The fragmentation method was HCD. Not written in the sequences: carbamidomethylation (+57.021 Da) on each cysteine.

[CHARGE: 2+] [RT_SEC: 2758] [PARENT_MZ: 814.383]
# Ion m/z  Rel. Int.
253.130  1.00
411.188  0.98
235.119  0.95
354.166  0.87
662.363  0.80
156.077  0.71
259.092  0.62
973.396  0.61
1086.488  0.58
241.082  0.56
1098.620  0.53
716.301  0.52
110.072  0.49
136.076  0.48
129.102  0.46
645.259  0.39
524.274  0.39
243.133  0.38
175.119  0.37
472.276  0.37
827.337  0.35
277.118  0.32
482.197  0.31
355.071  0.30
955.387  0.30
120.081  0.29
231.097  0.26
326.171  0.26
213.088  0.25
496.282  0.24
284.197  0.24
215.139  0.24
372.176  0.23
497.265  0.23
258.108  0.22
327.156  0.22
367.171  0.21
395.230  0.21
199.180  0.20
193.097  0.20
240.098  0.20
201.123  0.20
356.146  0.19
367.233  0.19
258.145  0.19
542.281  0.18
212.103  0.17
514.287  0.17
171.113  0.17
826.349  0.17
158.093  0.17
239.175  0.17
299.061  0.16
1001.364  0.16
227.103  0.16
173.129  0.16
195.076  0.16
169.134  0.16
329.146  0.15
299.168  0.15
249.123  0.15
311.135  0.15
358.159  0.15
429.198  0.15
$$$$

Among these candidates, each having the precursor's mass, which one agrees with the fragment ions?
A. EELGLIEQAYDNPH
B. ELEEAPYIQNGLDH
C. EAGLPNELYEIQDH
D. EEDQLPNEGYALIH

(A)
The counts of b and y ions that match are 12 for A, 3 for B, 2 for C and 4 for D.

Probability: 0.99
Assigned peaks:
- 156.077: y1+
- 253.130: y2+
- 367.171: y3+
- 482.197: y4+
- 645.259: y5+
- 716.301: y6+
- 973.396: y8+
- 1086.488: y9+
- 259.092: b2+
- 372.176: b3+
- 429.198: b4+
- 542.281: b5+
- 235.119: y2-H2O+
- 826.349: y7-H2O+
- 827.337: y7-NH3+
- 955.387: y8-H2O+
- 241.082: b2-H2O+
- 354.166: b3-H2O+
- 411.188: b4-H2O+
- 524.274: b5-H2O+
- 231.097: a2+
- 514.287: a5+
- 171.113: int. LG
- 212.103: int. NP
- 215.139: int. EL-CO
- 240.098: int. EQ-H2O
- 243.133: int. EL
- 258.108: int. EQ
- 284.197: int. LGL
- 311.135: int. EQA-H2O
- 329.146: int. EQA
- 110.072: imm. H
- 136.076: imm. Y